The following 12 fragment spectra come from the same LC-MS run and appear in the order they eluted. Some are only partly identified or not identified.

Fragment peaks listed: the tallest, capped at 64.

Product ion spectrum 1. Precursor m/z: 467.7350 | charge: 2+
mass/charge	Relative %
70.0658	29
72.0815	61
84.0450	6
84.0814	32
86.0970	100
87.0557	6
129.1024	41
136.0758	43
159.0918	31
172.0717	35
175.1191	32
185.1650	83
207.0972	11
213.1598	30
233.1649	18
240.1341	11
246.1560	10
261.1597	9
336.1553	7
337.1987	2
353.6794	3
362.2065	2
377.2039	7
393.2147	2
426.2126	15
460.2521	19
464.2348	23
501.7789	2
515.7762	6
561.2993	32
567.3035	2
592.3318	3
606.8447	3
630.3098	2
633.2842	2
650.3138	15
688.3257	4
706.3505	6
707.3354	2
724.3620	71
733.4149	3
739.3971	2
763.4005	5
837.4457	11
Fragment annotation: nothing assigned
Proposed sequence: not identified

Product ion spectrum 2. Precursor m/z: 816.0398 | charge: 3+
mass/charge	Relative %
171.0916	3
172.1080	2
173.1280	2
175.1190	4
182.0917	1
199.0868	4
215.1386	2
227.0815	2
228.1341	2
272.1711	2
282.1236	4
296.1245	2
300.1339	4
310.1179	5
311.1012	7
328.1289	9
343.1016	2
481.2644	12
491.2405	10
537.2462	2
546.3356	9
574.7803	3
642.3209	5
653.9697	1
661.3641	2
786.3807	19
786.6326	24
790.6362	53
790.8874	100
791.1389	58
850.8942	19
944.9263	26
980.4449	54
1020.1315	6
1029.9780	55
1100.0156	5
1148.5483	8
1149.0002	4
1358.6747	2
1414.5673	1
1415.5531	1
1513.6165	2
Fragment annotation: nothing assigned
Proposed sequence: no confident match

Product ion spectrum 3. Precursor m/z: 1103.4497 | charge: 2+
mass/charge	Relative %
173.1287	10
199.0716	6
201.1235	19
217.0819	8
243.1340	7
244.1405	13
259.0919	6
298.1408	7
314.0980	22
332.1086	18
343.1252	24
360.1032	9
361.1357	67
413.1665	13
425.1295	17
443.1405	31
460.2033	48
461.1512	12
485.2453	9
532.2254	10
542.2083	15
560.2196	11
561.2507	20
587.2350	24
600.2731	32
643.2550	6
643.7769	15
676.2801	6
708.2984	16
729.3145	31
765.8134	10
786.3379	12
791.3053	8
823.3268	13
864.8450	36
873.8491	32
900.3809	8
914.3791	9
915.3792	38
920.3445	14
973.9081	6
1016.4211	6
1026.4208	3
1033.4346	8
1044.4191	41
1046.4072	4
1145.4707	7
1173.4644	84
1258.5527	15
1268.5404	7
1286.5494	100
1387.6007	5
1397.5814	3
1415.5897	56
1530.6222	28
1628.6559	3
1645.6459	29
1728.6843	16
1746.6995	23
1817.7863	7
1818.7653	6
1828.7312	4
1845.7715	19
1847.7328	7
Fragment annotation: nothing assigned
Proposed sequence: unidentified

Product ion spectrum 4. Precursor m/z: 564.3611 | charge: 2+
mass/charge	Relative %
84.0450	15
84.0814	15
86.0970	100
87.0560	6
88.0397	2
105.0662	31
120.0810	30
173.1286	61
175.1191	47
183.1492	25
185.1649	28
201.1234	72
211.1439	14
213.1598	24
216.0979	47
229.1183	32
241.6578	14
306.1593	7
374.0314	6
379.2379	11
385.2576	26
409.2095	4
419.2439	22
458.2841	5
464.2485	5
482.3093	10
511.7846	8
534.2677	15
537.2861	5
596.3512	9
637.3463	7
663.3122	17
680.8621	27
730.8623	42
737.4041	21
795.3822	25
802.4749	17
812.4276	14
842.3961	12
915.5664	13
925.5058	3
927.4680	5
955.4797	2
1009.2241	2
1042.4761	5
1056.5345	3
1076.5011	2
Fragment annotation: nothing assigned
Proposed sequence: no reliable match

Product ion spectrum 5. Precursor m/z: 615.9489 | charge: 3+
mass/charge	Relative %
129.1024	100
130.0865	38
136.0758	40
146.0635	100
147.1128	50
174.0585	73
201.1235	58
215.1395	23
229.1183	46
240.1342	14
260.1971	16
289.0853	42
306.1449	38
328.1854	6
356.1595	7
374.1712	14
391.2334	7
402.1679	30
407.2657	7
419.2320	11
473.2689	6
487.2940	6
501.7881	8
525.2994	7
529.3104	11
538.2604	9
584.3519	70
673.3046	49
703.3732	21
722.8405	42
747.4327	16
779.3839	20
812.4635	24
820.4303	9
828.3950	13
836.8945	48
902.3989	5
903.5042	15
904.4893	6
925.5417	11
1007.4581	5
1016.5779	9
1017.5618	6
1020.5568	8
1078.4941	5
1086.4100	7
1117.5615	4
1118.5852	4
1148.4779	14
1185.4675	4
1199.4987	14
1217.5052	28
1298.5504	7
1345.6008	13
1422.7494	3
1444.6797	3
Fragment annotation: nothing assigned
Proposed sequence: no confident match

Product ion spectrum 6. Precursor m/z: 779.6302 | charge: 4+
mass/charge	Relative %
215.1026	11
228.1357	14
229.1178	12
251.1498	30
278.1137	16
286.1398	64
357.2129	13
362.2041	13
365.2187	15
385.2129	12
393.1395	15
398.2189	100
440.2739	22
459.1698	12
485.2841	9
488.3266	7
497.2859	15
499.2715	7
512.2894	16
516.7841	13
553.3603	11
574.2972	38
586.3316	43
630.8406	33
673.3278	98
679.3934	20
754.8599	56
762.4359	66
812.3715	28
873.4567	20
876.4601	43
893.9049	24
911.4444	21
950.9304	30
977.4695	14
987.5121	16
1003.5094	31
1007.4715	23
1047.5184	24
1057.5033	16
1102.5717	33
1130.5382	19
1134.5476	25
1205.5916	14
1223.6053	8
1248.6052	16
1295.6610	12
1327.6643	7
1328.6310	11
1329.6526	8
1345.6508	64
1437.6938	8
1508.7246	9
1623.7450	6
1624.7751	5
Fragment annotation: nothing assigned
Proposed sequence: no peptide assigned

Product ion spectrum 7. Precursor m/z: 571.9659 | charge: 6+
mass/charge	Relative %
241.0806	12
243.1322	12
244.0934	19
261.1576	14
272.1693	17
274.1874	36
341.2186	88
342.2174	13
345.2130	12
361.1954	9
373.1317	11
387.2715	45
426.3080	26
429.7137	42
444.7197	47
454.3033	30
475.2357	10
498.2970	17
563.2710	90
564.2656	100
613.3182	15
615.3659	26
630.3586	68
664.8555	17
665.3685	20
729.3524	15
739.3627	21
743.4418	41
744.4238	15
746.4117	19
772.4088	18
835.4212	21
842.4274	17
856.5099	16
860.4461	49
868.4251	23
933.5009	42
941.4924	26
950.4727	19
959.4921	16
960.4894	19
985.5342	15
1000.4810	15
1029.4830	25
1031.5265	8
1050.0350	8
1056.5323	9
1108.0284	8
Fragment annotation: nothing assigned
Proposed sequence: none found

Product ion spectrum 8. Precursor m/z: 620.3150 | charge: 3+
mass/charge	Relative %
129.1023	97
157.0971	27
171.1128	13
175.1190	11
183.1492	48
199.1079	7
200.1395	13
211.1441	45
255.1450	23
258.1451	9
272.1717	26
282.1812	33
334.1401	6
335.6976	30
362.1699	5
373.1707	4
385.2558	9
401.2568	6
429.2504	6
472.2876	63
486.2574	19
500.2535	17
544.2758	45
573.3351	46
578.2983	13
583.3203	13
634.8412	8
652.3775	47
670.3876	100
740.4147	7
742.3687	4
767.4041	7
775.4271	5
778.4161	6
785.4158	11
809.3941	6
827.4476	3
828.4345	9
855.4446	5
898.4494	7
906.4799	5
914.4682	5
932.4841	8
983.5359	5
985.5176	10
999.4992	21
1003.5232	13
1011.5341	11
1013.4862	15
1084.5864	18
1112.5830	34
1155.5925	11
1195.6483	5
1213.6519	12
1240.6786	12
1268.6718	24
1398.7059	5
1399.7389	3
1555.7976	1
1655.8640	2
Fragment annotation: nothing assigned
Proposed sequence: unidentified
Some peaks fit a peptide that may have been co-isolated: GVTGVDLYRGHIPLAFDPTSIPR, charge 4, m/z 621.09; its peaks: b2 157.0971, y1 175.1190, b3 258.1451, y2 272.1717, y3 385.2558, y4 472.2876, y5 573.3351, y6 670.3876, y7 785.4158, y8 932.4841, y9 1003.5232, b11 1155.5925, y11 1213.6519, b12 1268.6718

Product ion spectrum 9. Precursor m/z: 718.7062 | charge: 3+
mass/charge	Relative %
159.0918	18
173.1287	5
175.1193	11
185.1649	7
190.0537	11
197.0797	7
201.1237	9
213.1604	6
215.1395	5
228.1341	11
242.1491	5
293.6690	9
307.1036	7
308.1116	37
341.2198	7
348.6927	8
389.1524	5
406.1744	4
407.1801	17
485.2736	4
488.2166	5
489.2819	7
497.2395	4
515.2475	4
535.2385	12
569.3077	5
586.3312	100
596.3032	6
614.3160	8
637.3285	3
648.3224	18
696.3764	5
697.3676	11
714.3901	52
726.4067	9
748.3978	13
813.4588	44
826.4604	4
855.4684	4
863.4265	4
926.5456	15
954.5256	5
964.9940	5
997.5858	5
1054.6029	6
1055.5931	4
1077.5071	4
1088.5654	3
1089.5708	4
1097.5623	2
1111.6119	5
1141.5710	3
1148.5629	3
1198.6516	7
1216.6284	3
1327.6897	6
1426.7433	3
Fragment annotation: nothing assigned
Proposed sequence: not identified

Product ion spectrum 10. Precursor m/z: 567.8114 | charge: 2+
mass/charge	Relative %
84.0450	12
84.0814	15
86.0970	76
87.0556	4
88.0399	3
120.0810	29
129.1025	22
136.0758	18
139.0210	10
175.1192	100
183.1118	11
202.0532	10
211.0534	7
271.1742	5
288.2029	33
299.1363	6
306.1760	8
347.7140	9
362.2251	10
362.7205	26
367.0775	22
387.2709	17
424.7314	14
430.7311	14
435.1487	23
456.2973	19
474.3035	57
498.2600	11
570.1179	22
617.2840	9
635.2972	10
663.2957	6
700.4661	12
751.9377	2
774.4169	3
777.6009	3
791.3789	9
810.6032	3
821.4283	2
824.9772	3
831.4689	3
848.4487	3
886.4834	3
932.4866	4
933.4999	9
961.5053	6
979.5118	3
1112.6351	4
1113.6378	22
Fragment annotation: nothing assigned
Proposed sequence: no peptide assigned

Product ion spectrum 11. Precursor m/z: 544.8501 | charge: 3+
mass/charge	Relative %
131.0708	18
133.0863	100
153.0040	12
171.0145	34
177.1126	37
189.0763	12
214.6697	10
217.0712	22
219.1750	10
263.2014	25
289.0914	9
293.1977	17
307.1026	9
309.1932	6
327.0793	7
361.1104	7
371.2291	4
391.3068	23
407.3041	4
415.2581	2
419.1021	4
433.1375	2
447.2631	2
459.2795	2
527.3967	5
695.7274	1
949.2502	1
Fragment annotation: nothing assigned
Proposed sequence: unassigned

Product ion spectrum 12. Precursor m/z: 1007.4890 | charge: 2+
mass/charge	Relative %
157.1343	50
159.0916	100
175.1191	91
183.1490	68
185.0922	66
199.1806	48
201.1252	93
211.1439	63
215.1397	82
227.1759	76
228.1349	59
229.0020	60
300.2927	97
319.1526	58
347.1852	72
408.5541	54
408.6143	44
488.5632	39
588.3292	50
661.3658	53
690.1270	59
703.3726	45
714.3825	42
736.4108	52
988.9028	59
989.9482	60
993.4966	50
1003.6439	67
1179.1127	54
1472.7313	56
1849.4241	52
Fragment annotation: nothing assigned
Proposed sequence: unknown

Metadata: The sample analysed here came from Mus musculus. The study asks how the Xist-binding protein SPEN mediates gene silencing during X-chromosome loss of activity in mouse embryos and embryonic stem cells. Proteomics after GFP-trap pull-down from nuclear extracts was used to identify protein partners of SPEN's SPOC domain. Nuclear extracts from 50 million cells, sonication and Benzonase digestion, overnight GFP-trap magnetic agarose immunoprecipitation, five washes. Experimental condition: material: nuclear extract; extract: GFP-trap immunoprecipitate. The proteins had been digested by trypsin. Mass spectrometer: Q Exactive HF-X. Fragmentation method: HCD.